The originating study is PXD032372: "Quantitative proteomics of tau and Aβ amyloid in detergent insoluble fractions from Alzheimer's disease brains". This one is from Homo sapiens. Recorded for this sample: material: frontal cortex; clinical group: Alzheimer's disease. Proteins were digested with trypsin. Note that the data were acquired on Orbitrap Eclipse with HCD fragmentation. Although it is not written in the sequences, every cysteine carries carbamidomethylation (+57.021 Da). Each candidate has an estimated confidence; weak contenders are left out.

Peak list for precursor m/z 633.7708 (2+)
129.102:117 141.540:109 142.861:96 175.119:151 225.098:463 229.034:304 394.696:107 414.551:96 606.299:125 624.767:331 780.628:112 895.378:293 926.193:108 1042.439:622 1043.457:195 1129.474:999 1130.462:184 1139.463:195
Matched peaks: 1129.474 -> y9, 1042.439 -> y8, 225.098 -> b2, 624.767 -> precursor-H2O++, 895.378 -> y7, 175.119 -> y1, 606.299 -> y5
Best candidate: HSFCEGCITR (confident, 99%)
Share of listed intensity explained: 65%
Bond coverage: 5 of 9
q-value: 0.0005
Source protein: Probable E3 ubiquitin-protein ligase DTX3 (DTX3, Q8N9I9)
Observed mass: 1265.527 Da
Residues whose order the peaks leave open: C4-E5, G6-T9